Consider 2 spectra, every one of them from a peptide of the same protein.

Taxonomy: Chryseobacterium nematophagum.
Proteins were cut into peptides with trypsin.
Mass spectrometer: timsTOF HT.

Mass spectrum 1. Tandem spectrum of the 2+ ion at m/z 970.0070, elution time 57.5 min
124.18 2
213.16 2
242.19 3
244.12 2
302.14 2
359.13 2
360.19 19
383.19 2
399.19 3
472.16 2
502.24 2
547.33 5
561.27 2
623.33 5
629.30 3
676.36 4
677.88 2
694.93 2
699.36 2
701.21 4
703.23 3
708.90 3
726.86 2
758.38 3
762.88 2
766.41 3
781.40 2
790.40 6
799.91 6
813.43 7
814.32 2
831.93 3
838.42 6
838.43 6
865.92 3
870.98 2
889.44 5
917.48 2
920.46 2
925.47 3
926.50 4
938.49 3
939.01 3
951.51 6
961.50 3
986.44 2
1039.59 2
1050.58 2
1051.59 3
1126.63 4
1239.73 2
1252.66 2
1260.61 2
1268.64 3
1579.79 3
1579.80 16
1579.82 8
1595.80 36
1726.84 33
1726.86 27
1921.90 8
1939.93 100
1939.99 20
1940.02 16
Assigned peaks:
y5	623.33
y7 +NT	838.43
y8 +L	951.51
y9 +V	1050.58
y11 +AM	1252.66
y14 +PTE	1579.80
y14²⁺	790.40
y15 +M(+15.99)	1726.84
y16²⁺ +I	920.46
b2 +VI	213.16
b3 +M(+15.99)	360.19
b7	758.38
y14-H2O²⁺	781.40
p-NH3²⁺	961.50
internal TEA	302.14
Best match: VIM(+15.99)PTEAMVLNTFESIK [confident]

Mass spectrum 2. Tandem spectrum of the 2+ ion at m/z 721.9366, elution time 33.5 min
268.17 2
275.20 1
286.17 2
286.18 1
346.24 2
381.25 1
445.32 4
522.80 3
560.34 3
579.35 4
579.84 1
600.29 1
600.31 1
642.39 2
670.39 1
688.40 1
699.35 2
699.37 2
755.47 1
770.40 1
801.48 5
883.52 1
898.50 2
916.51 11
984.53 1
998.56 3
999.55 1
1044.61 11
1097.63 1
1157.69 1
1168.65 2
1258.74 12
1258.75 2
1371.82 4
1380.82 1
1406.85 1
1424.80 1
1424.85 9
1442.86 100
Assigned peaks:
y2 +KK	275.20
y3 +A	346.24
y4 +V	445.32
y5 +D	560.34
y6 +Q	688.40
y7 +L	801.48
y8 +D	916.51
y9 +K	1044.61
y9²⁺	522.80
y10 +I	1157.69
y10²⁺	579.35
y11 +T	1258.74
y12 +L	1371.82
b3 +ALT	286.17
b6 +IKD	642.39
b7 +L	755.47
b8 +Q	883.52
b9 +D	998.56
b10 +V	1097.63
b11 +A	1168.65
y6-H2O	670.39
y8-H2O	898.50
b3-H2O	268.17
b4-H2O	381.25
p	1442.86
Best match: ALTIKDLQDVAKK [confident]

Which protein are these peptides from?
Insulinase family protein (D1632_06190, A0A3M7L9I9).

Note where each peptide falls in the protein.
VIMPTEAMVLNTFESIK (465-481), ALTIKDLQDVAKK (903-915).

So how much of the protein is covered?
Together they cover 30 out of 952 residues (3%).